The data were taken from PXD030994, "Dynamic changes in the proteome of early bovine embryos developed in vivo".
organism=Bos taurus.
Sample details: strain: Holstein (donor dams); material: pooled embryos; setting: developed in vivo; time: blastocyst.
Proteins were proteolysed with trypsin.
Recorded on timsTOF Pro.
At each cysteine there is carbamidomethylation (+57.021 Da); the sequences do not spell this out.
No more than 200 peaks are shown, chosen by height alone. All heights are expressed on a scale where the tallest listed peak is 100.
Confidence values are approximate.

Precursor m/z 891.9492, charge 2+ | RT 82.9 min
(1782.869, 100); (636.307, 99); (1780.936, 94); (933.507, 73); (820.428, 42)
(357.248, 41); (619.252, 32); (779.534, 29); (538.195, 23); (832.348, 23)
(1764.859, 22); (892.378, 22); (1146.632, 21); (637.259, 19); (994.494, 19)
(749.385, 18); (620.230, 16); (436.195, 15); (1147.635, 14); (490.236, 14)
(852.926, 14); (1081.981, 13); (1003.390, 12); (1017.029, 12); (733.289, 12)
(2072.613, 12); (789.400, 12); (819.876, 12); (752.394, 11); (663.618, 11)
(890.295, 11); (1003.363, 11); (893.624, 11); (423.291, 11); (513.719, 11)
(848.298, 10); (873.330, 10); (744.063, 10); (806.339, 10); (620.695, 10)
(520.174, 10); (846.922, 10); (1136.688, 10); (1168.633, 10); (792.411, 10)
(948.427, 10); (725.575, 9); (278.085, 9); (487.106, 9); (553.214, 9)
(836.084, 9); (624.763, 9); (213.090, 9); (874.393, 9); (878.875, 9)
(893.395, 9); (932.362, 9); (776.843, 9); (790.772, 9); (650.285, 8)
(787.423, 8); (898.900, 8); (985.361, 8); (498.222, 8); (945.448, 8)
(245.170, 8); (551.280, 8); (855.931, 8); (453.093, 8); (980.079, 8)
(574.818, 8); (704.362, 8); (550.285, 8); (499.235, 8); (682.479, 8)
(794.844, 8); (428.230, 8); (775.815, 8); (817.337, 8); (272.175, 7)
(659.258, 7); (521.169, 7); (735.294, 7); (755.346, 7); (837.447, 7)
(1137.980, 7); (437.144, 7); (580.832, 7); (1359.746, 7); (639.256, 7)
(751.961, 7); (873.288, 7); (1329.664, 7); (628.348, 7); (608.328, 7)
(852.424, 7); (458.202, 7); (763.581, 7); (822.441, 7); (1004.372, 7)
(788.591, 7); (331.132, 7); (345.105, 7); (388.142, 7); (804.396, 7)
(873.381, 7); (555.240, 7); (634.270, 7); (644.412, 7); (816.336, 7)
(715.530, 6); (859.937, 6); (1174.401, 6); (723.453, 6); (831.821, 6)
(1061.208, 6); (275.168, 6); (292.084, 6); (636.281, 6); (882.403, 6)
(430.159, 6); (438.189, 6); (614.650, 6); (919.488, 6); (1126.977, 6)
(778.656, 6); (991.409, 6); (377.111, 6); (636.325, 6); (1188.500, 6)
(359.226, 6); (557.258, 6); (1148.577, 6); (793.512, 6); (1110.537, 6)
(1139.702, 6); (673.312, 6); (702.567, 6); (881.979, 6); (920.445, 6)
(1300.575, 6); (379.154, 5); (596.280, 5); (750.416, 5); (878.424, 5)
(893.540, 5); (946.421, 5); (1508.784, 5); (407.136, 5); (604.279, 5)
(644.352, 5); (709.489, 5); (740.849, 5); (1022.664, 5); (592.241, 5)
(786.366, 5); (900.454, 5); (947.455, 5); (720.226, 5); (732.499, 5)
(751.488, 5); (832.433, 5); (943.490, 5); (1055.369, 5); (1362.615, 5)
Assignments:
* 436.195 = y(3)
* 636.307 = y(5)
* 749.385 = y(6)
* 820.428 = y(7)
* 933.507 = y(8)
* 1146.632 = y(10)
* 1359.746 = y(12)
* 538.195 = b(4)
* 637.259 = b(5)
* 520.174 = b(4)-H2O
* 521.169 = b(4)-NH3
* 619.252 = b(5)-H2O
* 620.230 = b(5)-NH3
* 733.289 = b(6)-H2O
* 832.348 = b(7)-H2O
* 945.448 = b(8)-H2O
* 946.421 = b(8)-NH3
* 1329.664 = b(12)-H2O
* 859.937 = precursor-CH4SO 2+
* 1782.869 = precursor
* 1147.635 = y(10) M+1
Call: EM(ox)FNVNVLALSICTR (probable)
Elemental formula: C76H127N21O24S2
Monoisotopic mass: 1781.8804 Da
Mass error: +1.9 ppm
Explained intensity: 31%
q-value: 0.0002
Observed mass: 1781.884 Da
Apparently also in the isolation window: AQDDSEDEIPLLVPLK, charge 2, m/z 891.46; its peaks: y(3) 357.248, y(6) 682.479, y(7) 779.534, b(8) 890.295, y(10) 1136.688